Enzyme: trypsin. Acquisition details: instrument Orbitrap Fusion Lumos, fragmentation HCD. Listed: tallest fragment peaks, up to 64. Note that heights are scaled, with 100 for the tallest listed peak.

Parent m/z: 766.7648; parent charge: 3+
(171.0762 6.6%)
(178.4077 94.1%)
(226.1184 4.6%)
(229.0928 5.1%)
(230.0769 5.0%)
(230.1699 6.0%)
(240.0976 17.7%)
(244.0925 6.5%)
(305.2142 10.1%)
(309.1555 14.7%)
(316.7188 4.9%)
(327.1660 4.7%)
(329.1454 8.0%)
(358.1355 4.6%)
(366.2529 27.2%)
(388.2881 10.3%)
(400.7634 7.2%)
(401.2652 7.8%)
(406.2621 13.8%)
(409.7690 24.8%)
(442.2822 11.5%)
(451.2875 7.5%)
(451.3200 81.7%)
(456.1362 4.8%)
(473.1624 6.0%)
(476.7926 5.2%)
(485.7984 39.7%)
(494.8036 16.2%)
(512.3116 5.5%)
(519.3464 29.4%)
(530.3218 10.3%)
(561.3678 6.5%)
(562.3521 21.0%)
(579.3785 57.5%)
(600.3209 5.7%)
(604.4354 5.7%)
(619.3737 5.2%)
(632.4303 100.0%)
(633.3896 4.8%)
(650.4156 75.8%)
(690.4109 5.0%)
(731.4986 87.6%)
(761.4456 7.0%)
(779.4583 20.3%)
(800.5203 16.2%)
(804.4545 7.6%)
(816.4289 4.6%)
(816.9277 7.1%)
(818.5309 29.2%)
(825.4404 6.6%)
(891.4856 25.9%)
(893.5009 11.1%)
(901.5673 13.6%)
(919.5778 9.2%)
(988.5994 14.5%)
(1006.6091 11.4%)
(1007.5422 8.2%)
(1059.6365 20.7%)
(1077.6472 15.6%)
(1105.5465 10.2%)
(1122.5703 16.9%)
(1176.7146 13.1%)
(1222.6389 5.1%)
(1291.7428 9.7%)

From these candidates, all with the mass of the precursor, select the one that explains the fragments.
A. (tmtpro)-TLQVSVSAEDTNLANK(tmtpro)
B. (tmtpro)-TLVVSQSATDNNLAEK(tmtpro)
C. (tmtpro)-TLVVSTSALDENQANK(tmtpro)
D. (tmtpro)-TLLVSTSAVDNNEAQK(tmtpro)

Option: D; peptide: (tmtpro)-TLLVSTSAVDNNEAQK(tmtpro).

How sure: near certain
Annotation: internal-NN (229.0928); internal-DN (230.0769); internal-NE (244.0925); cleaved tag (305.2142); internal-VDN (329.1454); internal-NNE (358.1355); b1 (406.2621); y1 (451.3200); internal-DNNE (473.1624); b2 (519.3464); y2-H2O (561.3678); y2-NH3 (562.3521); y2 (579.3785); a3 (604.4354); b3 (632.4303); y3-NH3 (633.3896); y3 (650.4156); b4 (731.4986); y4-H2O (761.4456); y4 (779.4583); b5-H2O (800.5203); b5 (818.5309); y5 (893.5009); b6-H2O (901.5673); b6 (919.5778); b7-H2O (988.5994); b7 (1006.6091); y6 (1007.5422); b8-H2O (1059.6365); b8 (1077.6472); y7-NH3 (1105.5465); y7 (1122.5703); b9 (1176.7146); b10 (1291.7428)